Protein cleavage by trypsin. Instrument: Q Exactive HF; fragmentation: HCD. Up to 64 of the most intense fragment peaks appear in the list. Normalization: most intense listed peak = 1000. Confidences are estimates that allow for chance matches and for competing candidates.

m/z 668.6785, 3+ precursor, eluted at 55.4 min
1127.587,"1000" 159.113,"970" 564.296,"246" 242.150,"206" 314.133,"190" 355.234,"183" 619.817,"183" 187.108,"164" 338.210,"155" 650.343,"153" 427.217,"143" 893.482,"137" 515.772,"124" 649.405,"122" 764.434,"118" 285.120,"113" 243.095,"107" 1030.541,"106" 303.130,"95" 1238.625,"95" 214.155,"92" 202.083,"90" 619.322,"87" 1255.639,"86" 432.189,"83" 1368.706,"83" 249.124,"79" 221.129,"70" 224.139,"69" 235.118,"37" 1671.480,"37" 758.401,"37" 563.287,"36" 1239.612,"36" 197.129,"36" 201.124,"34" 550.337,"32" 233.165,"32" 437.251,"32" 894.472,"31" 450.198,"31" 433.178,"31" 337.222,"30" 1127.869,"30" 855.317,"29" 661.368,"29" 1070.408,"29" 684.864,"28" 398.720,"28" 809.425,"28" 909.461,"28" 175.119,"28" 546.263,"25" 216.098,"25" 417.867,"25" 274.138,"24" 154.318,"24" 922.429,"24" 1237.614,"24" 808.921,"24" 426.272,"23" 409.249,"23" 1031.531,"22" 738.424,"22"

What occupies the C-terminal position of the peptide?
Arginine, i.e. R.

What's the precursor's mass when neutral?
2003.014 Da, obtained as 3 × (m/z − 1.00728).

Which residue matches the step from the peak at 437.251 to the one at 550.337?
The gap is 113.086, which matches leucine or isoleucine (L/I), residue mass 113.084.

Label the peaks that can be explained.
1127.587	y9
159.113	a2
564.296	y9^2
242.150	int. LQ
619.817	y10-NH3^2
187.108	b2
893.482	y7
515.772	y8^2
649.405	y5
764.434	y6
285.120	int. SNT-H2O
1030.541	y8
303.130	int. SNT
1238.625	y10-NH3
214.155	int. LQ-CO
202.083	int. SN
619.322	y10-H2O^2
1255.639	y10
1368.706	y11
249.124	int. TF
221.129	int. TF-CO
235.118	int. PH
758.401	y12^2
550.337	y4
437.251	y3
450.198	int. SNTF
684.864	y11^2
809.425	y13^2 iso1
909.461	y15^2
175.119	y1
216.098	int. NT
274.138	b3
1237.614	y10-H2O
808.921	y13^2

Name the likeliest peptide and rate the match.
SVSNTFLQPHEDVIVYR
Confidence: 99%
Alternatives: -

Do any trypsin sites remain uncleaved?
It has none.

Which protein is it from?
Uncharacterized protein, isoform H (CG17926, M9NFP8), residues 1536 to 1552; the same sequence is also encoded elsewhere (other genes: 4).

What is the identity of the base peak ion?
That's y9 at m/z 1127.587, in other words the last 9 residues (PHEDVIVYR), charge 1+.

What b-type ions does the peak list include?
b2 and b3.